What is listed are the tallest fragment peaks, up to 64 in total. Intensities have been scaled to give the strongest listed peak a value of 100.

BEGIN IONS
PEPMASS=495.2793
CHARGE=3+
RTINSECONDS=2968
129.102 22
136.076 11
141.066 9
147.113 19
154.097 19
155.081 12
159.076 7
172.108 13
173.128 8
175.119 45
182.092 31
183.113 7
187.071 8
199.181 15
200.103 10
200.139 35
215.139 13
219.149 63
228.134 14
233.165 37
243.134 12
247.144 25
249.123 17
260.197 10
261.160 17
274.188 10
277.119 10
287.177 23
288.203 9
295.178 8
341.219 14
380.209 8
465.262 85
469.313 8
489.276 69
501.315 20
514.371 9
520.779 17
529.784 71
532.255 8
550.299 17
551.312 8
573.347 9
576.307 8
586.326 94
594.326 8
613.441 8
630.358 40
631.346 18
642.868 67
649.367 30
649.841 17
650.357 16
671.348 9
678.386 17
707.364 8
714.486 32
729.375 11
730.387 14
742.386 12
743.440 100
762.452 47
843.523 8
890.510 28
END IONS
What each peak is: 159.076 is int. EG-CO | 172.108 is a2+ | 175.119 is y1+ | 182.092 is b2-H2O+ | 187.071 is int. EG | 200.103 is b2+ | 215.139 is int. LE-CO | 243.134 is int. LE | 287.177 is y4++ | 295.178 is b3-H2O+ | 380.209 is y6++ | 465.262 is y8++ | 489.276 is p-H2O+++ | 520.779 is y9-H2O++ | 529.784 is y9++ | 573.347 is y4+ | 586.326 is y10++ | 594.326 is b6-H2O+ | 642.868 is y11++ | 671.348 is y5-NH3+ | 678.386 is y12++ | 742.386 is y6-NH3+
Rank 1: QAILEGLAN[Deamidated]ELRR
Probability: 99%
Mods: deamidation on N9
Calculated mass: 1482.8154 Da
Precursor error: +0.4 ppm
Intensity explained: 43%
Bonds covered: 8 of 12
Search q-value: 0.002
Neutral mass: 1482.816 Da
Order not fixed by the main ion series: G6-L7, A8-N9, E10-R12

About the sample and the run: Digestion: trypsin. Run on Orbitrap Fusion Lumos.